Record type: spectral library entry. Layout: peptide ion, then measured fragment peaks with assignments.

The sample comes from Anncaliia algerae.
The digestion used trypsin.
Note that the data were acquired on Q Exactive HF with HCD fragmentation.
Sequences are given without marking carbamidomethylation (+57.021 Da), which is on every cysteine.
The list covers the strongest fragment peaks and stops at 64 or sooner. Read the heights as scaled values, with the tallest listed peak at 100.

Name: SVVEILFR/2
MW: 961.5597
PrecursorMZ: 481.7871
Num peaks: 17
105.532 16
120.081 74 immonium F
121.836 18
129.102 21
159.112 100 a2
163.627 15
175.119 24 y1
187.107 38 b2
303.589 20
417.508 18
536.800 20
548.351 28 y4
633.628 20
666.049 20
677.396 34 y5
776.471 33 y6
969.538 20
Probability: 99%

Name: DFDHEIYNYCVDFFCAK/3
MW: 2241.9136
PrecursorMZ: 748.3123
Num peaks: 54
110.071 5 immonium H
116.017 4
119.050 5
120.081 21 immonium F
129.102 8 y1-H2O
130.086 5 y1-NH3
133.043 29 immonium C(cam)
136.064 6
136.076 100 immonium Y
147.113 7 y1
151.103 3
157.822 3
165.102 5
181.097 9
185.093 3
216.278 11
218.149 8 y2
232.111 8
233.093 5
235.108 9 a2
244.166 7
250.119 5 internal YN-CO
256.654 3
261.086 4
263.103 12 b2
267.109 3 internal HE
278.113 11 internal YN
295.141 4
308.105 3 internal FC
341.149 3
375.134 4 internal CVD
378.182 26 y3
382.136 4 internal DHE
396.158 5
410.169 3 internal DFF
427.194 3
515.190 7 b4
525.247 17 y4
616.236 4 a5
617.236 4
644.229 38 b5
672.316 14 y5
729.323 4 a6
757.314 27 b6
787.344 39 y6
839.468 4
840.478 5
886.413 20 y7
888.427 5
920.372 14 b7
1024.589 6
1034.421 19 b8
1046.441 8 y8
1198.476 4
Probability: 99%

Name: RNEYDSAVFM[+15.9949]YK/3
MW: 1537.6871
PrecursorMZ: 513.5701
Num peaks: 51
102.056 6 immonium E
110.071 24
120.081 18 immonium F
129.102 39 y1-H2O
130.086 6 y1-NH3
131.082 5
136.076 34 immonium Y
143.118 7
147.113 18 y1
159.075 5
175.119 14
201.124 9
223.107 13
273.135 28
286.953 17
295.108 6
301.131 25
304.963 89
310.175 11 y2
322.973 64
324.904 13
327.647 5
342.902 11
350.693 5
360.915 32
378.924 21
380.941 15
398.949 94
400.196 18 b3
416.960 100
418.955 18
449.228 6
454.902 22
457.213 8 y3
463.701 6
472.704 7
472.912 21
481.717 5
504.762 8
540.281 7 y4-CH4SO
563.258 7 b4
604.282 23 y4
639.352 9 y5-CH4SO
678.283 17 b5
687.245 6
703.340 7 y5
725.472 46
747.307 18 b6-H2O
775.428 8
808.358 7 a7
836.348 9 b7
Probability: 99%

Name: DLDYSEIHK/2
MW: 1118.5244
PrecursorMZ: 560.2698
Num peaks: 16
102.667 12
107.595 12
110.071 15 immonium H
129.102 22 y1-H2O
147.113 16 y1
201.123 100 a2
217.251 23
229.118 24 b2
266.161 19 y2-H2O
284.172 19 y2
296.468 11
303.582 13
328.147 12
767.908 15
776.385 13 y6
891.416 26 y7
Probability: 99%

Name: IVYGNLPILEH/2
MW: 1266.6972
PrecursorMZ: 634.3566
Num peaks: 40
101.071 8
102.055 8 immonium E
110.072 9 immonium H
115.087 8
120.081 100
129.102 39
136.076 43 immonium Y
143.118 15
147.113 11
156.077 21 y1
175.119 9
183.150 9 internal LP-CO
185.165 88 a2
199.181 7
200.140 14 internal NL-CO
201.124 7
211.144 12 internal LP
213.160 35 b2
216.357 11
228.136 8 internal NL
244.095 7
267.109 8 y2-H2O
285.120 10 y2
285.156 9 internal GNL
321.831 6
326.172 9
335.133 19 internal YGN
373.659 7
398.203 15 y3
453.272 20 internal PILE
485.342 9
568.302 10
586.391 8
608.343 43 y5
717.366 9
725.493 8
861.510 10
862.532 8
892.497 12 y8
1055.555 11 y9
Probability: 99%